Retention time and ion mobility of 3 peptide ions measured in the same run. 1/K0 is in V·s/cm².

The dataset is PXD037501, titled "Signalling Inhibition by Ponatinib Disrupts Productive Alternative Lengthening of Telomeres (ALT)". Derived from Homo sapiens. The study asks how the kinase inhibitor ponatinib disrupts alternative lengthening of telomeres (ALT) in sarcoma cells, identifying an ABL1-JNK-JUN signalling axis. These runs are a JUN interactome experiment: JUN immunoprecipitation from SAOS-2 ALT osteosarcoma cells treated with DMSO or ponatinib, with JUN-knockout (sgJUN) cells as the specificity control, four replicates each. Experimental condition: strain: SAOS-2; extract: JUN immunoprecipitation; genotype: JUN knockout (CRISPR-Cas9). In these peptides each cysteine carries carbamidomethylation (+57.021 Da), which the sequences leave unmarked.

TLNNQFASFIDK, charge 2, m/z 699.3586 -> 1/K0 0.934, RT 59.4 min
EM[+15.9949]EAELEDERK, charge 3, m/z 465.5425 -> 1/K0 0.730, RT 12.4 min
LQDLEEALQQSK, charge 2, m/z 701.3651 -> 1/K0 0.953, RT 44.8 min